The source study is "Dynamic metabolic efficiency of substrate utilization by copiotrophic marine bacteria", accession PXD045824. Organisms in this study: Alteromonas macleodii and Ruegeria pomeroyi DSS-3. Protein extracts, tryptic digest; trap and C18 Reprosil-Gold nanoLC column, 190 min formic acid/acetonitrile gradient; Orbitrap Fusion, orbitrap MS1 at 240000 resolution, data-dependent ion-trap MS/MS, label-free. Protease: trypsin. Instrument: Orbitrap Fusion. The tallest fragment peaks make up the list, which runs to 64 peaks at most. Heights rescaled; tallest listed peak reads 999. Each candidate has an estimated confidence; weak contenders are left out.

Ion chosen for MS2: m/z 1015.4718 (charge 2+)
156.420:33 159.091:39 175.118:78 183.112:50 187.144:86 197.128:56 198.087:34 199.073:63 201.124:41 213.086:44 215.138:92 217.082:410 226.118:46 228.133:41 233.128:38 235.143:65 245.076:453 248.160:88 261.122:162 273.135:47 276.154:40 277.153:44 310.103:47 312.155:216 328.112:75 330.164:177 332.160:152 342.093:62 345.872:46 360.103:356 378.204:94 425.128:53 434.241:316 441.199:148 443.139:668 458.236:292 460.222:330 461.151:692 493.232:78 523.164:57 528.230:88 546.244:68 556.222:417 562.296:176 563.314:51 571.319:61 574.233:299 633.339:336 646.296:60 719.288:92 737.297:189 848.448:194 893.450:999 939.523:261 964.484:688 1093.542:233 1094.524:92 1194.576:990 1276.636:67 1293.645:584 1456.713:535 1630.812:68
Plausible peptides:
* DEDTLYVTEAPYAQWTK (high, 99%)
Mods: none
Theoretical neutral mass: 2028.9317 Da
Mass error: -1.3 ppm
Bonds covered: 12 of 16
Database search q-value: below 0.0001
Source protein: Polysaccharide biosynthesis/export protein (SPO1756, Q5LSL1)
Location: 340-356
Protein's organism: Ruegeria pomeroyi
Precursor neutral mass: 2028.929 Da
Explained peaks:
m/z 159.091: imm W
m/z 183.112: int VT-H2O
m/z 187.144: int TL-CO
m/z 197.128: int TL-H2O
m/z 201.124: int VT
m/z 215.138: int TL
m/z 217.082: a2
m/z 233.128: int PY-CO
m/z 245.076: b2
m/z 248.160: y2
m/z 261.122: int PY
m/z 277.153: int LY
m/z 312.155: int DTL-H2O
m/z 330.164: int DTL
m/z 332.160: int APY
m/z 342.093: b3-H2O
m/z 360.103: b3
m/z 378.204: int TLY
m/z 434.241: y3
m/z 443.139: b4-H2O
m/z 460.222: int PYAQ
m/z 461.151: b4
m/z 493.232: int DTLY
m/z 556.222: b5-H2O
m/z 562.296: y4
m/z 574.233: b5
m/z 633.339: y5
m/z 646.296: int PYAQW
m/z 719.288: b6-H2O
m/z 737.297: b6
m/z 893.450: y7
m/z 964.484: y8
m/z 1194.576: y10
m/z 1293.645: y11
m/z 1456.713: y12